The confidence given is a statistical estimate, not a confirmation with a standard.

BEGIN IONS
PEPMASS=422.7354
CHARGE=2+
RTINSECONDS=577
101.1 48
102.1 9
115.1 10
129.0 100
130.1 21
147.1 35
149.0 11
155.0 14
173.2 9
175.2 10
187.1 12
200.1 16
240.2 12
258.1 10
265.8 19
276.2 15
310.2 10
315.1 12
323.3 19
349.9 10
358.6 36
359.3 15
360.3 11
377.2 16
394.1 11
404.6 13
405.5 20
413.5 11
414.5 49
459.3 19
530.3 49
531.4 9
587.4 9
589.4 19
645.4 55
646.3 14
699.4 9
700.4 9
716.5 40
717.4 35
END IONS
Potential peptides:
#1 GAADAVRGK | 99%
Mods: none | Theoretical neutral mass: 843.4563 Da | Error: -0.0 ppm | Share of listed intensity explained: 65% | Cleavages seen: 5 of 8 | From protein: Probable transcriptional regulatory protein Ccel_0181 (Ccel_0181, B8I4L5) | Location: 15-23 | Observed mass: 843.456 Da | Order not fixed by the main ion series: G1-A2, V6-G8
Matched peaks: 101.1 a2+ | 129.0 b2+ | 147.1 y1+ | 187.1 y2-NH3+ | 200.1 b3+ | 265.8 y5++ | 315.1 b4+ | 323.3 y6++ | 349.9 b8++ or y7-H2O++ | 358.6 y7++ | 414.5 p-NH3++ | 459.3 y4+ | 530.3 y5+ | 531.4 y5+ 13C | 645.4 y6+ | 646.3 y6+ 13C | 699.4 y7-NH3+ | 716.5 y7+

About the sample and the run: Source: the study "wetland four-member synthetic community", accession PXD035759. Sample details: organism: Ruminiclostridium cellulolyticum + Desulfovibrio vulgaris + Methanospirillum hungatei + Methanosaeta concilii; strain: H10 + Hildenborough + JF-1 + GP6; material: cells (quad-culture cell pellet); medium: modified VM medium with 10 g/L cellulose. Digestion enzyme: trypsin. Acquisition: HCD on LTQ Orbitrap Elite. Expect fragment mass errors of up to 0.5 m/z.